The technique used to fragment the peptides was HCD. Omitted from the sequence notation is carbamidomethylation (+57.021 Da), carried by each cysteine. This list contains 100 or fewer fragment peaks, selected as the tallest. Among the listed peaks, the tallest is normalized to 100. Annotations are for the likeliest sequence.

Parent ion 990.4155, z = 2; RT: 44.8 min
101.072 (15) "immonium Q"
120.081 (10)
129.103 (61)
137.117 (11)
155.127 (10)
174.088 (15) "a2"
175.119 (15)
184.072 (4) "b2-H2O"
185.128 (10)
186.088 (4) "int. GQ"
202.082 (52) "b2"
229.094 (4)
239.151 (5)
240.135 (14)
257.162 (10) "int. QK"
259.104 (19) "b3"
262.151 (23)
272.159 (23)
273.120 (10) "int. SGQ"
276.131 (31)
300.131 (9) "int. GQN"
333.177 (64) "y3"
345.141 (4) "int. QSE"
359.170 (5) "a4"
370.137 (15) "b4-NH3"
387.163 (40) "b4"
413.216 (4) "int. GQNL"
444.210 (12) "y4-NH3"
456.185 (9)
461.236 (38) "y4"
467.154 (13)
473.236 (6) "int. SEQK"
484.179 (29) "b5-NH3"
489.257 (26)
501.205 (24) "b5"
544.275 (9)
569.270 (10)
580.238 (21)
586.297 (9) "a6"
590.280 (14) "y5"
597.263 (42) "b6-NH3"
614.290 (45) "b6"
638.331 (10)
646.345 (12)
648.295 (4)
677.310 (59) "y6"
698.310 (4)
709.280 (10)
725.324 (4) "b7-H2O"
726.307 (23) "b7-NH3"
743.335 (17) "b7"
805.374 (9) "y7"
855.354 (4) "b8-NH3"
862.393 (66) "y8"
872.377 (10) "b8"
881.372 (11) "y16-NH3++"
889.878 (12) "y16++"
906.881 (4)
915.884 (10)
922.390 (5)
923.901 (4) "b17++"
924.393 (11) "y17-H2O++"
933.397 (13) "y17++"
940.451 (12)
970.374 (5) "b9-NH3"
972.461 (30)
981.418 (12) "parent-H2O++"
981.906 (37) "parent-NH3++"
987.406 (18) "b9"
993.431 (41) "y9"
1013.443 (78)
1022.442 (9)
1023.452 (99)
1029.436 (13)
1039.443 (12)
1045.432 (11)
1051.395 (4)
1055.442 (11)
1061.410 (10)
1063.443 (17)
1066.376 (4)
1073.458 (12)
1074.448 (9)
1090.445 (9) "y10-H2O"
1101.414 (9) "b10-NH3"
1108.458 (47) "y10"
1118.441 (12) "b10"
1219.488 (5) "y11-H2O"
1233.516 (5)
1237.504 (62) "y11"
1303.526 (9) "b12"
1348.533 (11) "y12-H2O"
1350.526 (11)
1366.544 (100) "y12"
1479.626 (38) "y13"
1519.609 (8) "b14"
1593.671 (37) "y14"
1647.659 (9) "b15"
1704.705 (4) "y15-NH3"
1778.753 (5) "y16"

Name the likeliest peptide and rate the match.
NSGQNLEEDMGQSEQKAD
Conf.: high, 99%
Lower-ranked matches: none in contention

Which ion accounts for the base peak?
The identity of the m/z 1366.544 peak is y12: the last 12 residues (EEDMGQSEQKAD), charge 1+.

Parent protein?
GrpE protein homolog 1, mitochondrial (GRPEL1, Q9HAV7), residues 35 to 52.

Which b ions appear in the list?
b2, b3, b4, b5, b6, b7, b8, b9, b10, b12, b14, b15 and b17.